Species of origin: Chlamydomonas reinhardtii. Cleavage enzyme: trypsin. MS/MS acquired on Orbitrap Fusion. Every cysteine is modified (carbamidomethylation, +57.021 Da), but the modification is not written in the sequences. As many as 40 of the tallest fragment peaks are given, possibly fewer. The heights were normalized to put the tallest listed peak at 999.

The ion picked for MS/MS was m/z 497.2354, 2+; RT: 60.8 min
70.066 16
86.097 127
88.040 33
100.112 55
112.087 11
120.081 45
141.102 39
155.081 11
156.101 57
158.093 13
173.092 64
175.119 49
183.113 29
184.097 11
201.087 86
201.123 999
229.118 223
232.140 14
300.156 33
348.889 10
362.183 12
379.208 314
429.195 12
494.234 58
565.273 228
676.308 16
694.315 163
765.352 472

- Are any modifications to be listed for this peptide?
  Negative.

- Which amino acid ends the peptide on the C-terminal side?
  The residue is arginine (R).

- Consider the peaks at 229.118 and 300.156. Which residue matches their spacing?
  The gap equals 71.038 and corresponds to alanine (A), which has a residue mass of 71.037.

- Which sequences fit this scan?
  DIAEADFGR
ID confidence: 0.99

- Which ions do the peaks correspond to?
  86.097 [immonium L/I] | 88.040 [a1] | 112.087 [immonium R-NH3] | 120.081 [immonium F] | 158.093 [y1-NH3] | 173.092 [int AE-CO] | 175.119 [y1] | 201.087 [int AE] | 201.123 [a2] | 229.118 [b2] | 232.140 [y2] | 300.156 [b3] | 362.183 [y3-NH3] | 379.208 [y3] | 429.195 [b4] | 494.234 [y4] | 565.273 [y5] | 676.308 [y6-H2O] | 694.315 [y6] | 765.352 [y7]

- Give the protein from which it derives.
  Adenosylhomocysteinase (CHLRE_03g204250v5, A8IXE0), residues 17 to 25.

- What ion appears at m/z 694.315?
  mz=694.315; ion=y6; description=the last 6 residues (EADFGR), charge 1+

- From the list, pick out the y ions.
  y1, y2, y3, y4, y5, y6 and y7.